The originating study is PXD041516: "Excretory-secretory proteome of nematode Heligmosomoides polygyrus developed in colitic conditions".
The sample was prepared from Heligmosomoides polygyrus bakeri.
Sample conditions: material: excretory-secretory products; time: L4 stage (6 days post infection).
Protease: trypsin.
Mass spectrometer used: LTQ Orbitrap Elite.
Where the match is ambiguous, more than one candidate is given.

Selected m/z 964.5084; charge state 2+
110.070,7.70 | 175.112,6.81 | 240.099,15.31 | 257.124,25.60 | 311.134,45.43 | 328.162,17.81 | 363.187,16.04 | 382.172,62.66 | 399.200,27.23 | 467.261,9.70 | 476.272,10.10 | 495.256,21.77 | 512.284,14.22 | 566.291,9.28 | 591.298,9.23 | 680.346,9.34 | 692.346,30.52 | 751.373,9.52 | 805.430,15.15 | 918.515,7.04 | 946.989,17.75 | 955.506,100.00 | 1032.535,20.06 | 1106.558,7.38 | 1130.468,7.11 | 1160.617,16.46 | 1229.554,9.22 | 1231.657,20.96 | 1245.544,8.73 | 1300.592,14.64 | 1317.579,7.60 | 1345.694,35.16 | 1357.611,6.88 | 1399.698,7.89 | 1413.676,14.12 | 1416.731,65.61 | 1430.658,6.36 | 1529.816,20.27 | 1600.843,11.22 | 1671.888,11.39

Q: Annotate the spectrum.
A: [(240.099, "b2-NH3"), (257.124, "b2"), (311.134, "b3-NH3"), (328.162, "b3"), (363.187, "y3"), (382.172, "b4-NH3"), (399.200, "b4"), (476.272, "y4"), (495.256, "b5-NH3"), (512.284, "b5"), (566.291, "b6-NH3"), (591.298, "y5"), (692.346, "y6"), (751.373, "b8-NH3"), (805.430, "y7"), (918.515, "y8"), (955.506, "parent-H2O(2+)"), (1106.558, "b11-NH3"), (1160.617, "y10"), (1231.657, "y11"), (1345.694, "y12"), (1399.698, "y13-NH3"), (1416.731, "y13"), (1529.816, "y14"), (1600.843, "y15"), (1671.888, "y16")]

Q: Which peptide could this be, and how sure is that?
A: QQAAIANAQNLITDLSEK
Conf.: 99%

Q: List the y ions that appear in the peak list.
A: y3, y4, y5, y6, y7, y8, y10, y11, y12, y13, y14, y15 and y16.